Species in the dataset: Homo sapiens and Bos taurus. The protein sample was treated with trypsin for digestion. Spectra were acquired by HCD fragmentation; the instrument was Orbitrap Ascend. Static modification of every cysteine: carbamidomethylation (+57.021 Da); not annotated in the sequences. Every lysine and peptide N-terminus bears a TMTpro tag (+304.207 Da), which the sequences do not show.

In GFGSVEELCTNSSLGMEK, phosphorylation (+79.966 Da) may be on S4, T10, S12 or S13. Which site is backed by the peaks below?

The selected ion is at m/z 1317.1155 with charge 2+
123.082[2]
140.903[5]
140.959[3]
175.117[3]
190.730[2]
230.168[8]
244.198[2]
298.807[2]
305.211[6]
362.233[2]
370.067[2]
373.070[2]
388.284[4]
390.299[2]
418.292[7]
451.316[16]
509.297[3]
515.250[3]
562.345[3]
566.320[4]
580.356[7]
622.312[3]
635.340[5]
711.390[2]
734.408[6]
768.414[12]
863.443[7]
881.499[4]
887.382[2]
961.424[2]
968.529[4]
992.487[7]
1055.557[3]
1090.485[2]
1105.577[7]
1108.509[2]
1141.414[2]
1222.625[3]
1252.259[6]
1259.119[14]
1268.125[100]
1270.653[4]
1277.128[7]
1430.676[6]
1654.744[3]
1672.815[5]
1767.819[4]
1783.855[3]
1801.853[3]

S4 carries the modification: GFGS(+79.97)VEELCTNSSLGMEK. Fits S4, not T10: y9 at 1270.653, y10 at 1430.676 and y12 at 1672.815. The assignment to S4 agrees with y9 at 1270.653, y10 at 1430.676 and y12 at 1672.815, while the assignment to S12 does not. Looking at y6 at 968.529, y10 at 1430.676 and y12 at 1672.815, the match is with S4, not with S13.

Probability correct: 99%
Fragment annotation:
305.211: whole tag
362.233: b1
451.316: y1
509.297: b2
562.345: y2-18
566.320: b3
580.356: y2
635.340: b4-98
711.390: y3
734.408: b5-98
768.414: y4
863.443: b6-98
881.499: y5
961.424: b6
968.529: y6
992.487: b7-98
1055.557: y7
1105.577: b8-98
1268.125: precursor-98^2
1270.653: y9
1430.676: y10
1654.744: b13-98
1672.815: y12
1767.819: b14-98
1783.855: y13-18
1801.853: y13